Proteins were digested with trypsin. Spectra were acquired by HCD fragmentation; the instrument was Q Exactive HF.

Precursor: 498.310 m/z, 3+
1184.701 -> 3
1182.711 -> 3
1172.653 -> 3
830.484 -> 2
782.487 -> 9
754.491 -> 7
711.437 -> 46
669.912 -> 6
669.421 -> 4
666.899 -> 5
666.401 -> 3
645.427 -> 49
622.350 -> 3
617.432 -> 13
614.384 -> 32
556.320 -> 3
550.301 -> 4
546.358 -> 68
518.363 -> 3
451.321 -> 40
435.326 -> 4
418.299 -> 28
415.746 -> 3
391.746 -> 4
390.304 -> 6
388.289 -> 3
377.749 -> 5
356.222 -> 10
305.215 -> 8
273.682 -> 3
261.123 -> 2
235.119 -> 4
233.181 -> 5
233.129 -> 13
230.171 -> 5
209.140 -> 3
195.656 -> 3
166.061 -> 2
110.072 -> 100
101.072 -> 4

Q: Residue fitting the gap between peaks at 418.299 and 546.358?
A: The gap is 128.059, which matches glutamine (Q), residue mass 128.059.

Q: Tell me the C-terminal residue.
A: Lysine (K)

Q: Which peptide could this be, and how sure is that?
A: (+304.21)-IQVHPYK(+304.21)
Confidence in the match: 0.99
Other possibilities: none in contention

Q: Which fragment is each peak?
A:
101.072 → imm. Q
110.072 → imm. H
233.129 → PY-28 internal
235.119 → HP internal
261.123 → PY internal
305.215 → cleaved tag
356.222 → y3^2
390.304 → a1
391.746 → b4^2
418.299 → b1
451.321 → y1
518.363 → a2
546.358 → b2
614.384 → y2
617.432 → a3
645.427 → b3
711.437 → y3
754.491 → a4
782.487 → b4
830.484 → y4-18

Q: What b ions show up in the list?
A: b1, b2, b3 and b4.

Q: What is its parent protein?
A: Xaa-Pro aminopeptidase 1 (XPNPEP1, Q9NQW7), residues 263 to 269.

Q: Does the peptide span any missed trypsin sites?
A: Count: 0.

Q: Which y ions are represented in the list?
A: y1, y2 and y3.